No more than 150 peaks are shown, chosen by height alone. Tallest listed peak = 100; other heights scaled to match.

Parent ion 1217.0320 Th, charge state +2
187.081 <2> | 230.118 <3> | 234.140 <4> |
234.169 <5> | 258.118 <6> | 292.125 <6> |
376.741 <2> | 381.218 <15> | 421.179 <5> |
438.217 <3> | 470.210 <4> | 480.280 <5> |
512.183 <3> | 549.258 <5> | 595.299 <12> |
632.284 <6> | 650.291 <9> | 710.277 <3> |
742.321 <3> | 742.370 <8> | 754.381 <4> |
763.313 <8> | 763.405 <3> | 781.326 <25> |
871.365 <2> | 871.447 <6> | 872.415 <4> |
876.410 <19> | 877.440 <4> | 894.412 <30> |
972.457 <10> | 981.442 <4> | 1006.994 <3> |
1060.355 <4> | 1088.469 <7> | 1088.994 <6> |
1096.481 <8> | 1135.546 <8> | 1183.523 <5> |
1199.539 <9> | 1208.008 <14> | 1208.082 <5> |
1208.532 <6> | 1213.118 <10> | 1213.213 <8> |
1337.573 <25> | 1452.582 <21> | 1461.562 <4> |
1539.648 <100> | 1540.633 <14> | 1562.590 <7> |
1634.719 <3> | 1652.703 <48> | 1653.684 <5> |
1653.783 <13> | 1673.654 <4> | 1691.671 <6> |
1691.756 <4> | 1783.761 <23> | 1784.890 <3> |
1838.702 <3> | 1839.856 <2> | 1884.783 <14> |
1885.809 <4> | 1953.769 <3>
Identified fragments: y2+ = 234.14 | y3+ = 381.22 | y4+ = 480.28 | y5+ = 595.30 | y6+ = 742.37 | y8+ = 972.46 | y9+ = 1135.55 | y11+ = 1337.57 | y12+ = 1452.58 | y13+ = 1539.65 | y14+ = 1652.70 | y15+ = 1783.76 | y16+ = 1884.78 | y18++ = 1088.47 | b2+ = 258.12 | b3+ = 421.18 | b5+ = 650.29 | b6+ = 781.33 | b7+ = 894.41 | b8+ = 981.44 | b9+ = 1096.48 | b10+ = 1183.52 | b12+ = 1461.56 | b14+ = 1691.67 | b16+ = 1953.77 | y14-H2O+ = 1634.72 | b5-H2O+ = 632.28 | b6-H2O+ = 763.31 | b7-H2O+ = 876.41 | b14-H2O+ = 1673.65 | precursor-H2O++ = 1208.01 | precursor-NH3++ = 1208.53 | int. YQ = 292.13
Match: AWYQTMISDSDYTEFDVFSK
Confidence: very strong, 99%
Modified residues: none; Calculated monoisotopic mass: 2432.0518 Da; Explained intensity: 75%; Observed mass: 2432.049 Da

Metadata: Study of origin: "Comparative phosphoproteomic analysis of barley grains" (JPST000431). The study asks how abscisic acid signalling through protein phosphorylation changes during after-ripening, when barley seed dormancy is lost. Phosphoproteomes of embryos from barley grains were compared. Experimental condition: organism: Hordeum vulgare; material: seed embryo; extract: phosphopeptide enrichment (HAMMOC). Proteins were proteolysed with trypsin. These spectra were measured on TripleTOF 5600.